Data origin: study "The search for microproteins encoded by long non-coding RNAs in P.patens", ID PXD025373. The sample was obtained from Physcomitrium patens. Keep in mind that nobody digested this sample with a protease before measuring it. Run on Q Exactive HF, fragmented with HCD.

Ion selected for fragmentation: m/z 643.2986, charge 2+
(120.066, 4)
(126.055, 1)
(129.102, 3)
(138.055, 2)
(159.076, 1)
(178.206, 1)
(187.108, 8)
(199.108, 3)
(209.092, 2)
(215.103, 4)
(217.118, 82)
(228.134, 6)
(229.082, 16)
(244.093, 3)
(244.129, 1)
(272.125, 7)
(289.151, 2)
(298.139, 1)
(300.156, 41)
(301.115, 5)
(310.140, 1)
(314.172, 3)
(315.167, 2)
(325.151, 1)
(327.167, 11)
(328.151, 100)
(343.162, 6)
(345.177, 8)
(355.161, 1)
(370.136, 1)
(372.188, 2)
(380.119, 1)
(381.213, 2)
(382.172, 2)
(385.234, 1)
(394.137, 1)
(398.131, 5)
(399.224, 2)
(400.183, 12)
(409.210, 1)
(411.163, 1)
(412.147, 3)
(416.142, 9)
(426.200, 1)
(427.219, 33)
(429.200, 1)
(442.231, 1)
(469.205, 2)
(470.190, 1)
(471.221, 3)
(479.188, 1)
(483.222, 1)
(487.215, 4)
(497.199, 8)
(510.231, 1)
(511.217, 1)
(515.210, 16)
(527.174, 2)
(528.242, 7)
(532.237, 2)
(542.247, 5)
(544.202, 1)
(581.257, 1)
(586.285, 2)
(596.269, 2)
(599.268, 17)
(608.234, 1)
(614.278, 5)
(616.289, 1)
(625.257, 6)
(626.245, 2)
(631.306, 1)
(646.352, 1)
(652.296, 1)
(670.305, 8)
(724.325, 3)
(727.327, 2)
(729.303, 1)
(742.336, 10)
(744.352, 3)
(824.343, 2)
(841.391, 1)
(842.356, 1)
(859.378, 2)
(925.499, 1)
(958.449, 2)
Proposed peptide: [+42.0106]-ADVVDGAGDVQPT, probability 0.99
Modified residues: acetylation on the N-terminus | Formula: C53H84N14O23 | Monoisotopic mass: 1284.5834 Da | Precursor mass error: -0.6 ppm | Intensity explained: 74% | Bonds covered: 11 of 12 | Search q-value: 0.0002 | Protein match: Uncharacterized protein (LOC112283890, A0A2K1KEL5) | Position in protein: 2-14 | Taxon: Physcomitrium patens | Measured neutral mass: 1284.583 Da | Order taken from the database: A1-D2
Peak identities: 120.066 (y1), 187.108 (internal DV-CO), 199.108 (y2-H2O), 215.103 (internal DV), 217.118 (y2), 228.134 (internal VQ), 229.082 (b2), 244.093 (internal DGA), 272.125 (internal VDG), 300.156 (a3), 301.115 (internal DGAG), 310.140 (b3-H2O), 314.172 (internal DVV), 327.167 (y3-H2O), 328.151 (b3), 343.162 (internal DVQ), 345.177 (y3), 399.224 (a4), 400.183 (internal GDVQ), 409.210 (b4-H2O), 427.219 (b4), 429.200 (internal DVVD), 542.247 (b5), 581.257 (b6-H2O), 599.268 (b6), 616.289 (y6), 652.296 (b7-H2O), 670.305 (b7), 727.327 (b8), 744.352 (y8), 824.343 (b9-H2O), 842.356 (b9), 859.378 (y9), 958.449 (y10)